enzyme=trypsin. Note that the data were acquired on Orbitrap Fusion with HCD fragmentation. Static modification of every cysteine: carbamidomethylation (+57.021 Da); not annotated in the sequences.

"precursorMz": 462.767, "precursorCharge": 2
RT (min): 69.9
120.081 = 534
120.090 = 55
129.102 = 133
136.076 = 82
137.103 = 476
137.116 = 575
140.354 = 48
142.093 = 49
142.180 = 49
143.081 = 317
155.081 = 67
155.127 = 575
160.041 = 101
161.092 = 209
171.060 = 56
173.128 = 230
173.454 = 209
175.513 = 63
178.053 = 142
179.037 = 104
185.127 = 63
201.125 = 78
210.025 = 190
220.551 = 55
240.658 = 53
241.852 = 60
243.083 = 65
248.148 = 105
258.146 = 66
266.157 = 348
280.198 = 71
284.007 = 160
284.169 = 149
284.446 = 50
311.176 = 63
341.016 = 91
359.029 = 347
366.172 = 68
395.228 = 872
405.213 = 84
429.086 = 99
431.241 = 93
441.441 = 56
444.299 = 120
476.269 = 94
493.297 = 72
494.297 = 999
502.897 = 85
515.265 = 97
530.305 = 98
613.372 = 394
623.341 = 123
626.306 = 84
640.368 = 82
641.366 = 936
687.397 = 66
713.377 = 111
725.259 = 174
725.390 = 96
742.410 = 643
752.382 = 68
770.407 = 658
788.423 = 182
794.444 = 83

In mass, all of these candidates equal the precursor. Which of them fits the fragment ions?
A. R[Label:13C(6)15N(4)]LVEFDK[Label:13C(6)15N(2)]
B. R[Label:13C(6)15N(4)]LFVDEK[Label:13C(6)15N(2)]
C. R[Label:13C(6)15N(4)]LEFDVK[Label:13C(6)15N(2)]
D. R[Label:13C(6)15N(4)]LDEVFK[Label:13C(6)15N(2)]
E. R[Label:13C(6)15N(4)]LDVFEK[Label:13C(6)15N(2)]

R[Label:13C(6)15N(4)]LDVFEK[Label:13C(6)15N(2)] (E). Matched ions (b and y): 3 for A, 5 for B, 3 for C, 6 for D and 9 for E.

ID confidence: secure
Identified fragments:
494.297: b(4)
641.366: b(5)
395.228: b(3)
770.407: b(6)
742.410: a(6)
155.127: y(1)
137.116: y(1)-18
120.081: F immonium
613.372: a(5)
266.157: y(2)-18
284.169: y(2)
530.305: y(4)
431.241: y(3)
280.198: b(2)